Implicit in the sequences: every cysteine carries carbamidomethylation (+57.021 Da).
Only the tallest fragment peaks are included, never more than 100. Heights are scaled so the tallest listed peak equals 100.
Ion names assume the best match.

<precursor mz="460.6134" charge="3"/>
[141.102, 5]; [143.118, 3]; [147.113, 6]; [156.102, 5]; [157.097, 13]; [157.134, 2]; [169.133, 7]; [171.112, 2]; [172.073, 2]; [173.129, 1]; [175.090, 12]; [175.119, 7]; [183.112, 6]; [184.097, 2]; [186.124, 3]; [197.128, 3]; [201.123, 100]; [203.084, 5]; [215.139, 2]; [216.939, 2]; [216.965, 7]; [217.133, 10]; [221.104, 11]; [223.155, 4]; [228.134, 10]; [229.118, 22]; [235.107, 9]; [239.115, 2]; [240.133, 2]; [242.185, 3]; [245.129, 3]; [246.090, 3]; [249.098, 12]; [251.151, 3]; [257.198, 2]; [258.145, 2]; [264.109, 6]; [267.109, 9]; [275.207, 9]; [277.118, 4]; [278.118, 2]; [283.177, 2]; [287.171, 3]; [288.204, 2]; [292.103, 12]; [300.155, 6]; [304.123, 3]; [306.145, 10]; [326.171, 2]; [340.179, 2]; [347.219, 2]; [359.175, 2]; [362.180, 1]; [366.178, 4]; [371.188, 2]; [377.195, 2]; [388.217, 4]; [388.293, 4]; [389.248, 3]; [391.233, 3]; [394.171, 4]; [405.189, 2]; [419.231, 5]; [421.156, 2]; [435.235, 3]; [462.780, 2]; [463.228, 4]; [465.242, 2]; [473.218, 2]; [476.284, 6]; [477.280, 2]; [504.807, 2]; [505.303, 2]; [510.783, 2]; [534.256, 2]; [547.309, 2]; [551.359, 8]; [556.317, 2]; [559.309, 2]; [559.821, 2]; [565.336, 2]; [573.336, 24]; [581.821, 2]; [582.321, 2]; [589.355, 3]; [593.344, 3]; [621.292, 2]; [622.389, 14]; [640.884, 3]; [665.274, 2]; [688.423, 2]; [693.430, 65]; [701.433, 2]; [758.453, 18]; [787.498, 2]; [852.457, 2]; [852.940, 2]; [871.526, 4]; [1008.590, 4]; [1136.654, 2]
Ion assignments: 147.113 y1; 589.355 y5; 688.423 y6; 787.498 y7; 462.780 y8²⁺; 640.884 y11²⁺; 593.344 b5; 258.145 y2-H2O
Candidate peptides:
1) VKVEHVVTVLEK [fairly confident]
Modifications: none | Theoretical neutral mass: 1378.8184 Da | Error: -0.0 ppm | Intensity explained: 4% | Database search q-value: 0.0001 | From protein: UDP-glucose ceramide glucosyltransferase-like 1 (UGGT1, A0AAA9TE87) | Protein positions: 584-595 | Organism: Bos taurus | Residues whose order the peaks leave open: K2-E4, T8-E11
Probably mixed in: DIAAYIKK, charge 2, m/z 461.27; its peaks: 229.118 b2; 275.207 y2; 300.155 b3; 388.293 y3; 534.256 b5; 551.359 y4; 622.389 y5; 693.430 y6

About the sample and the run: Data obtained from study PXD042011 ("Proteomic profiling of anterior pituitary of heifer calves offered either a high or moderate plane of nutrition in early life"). Sample species: Bos taurus. The sample: material: anterior pituitary; treatment: high plane of nutrition; time: 21 weeks of age. Peptides were produced with trypsin as the protease. Measured on Q Exactive HF (HCD).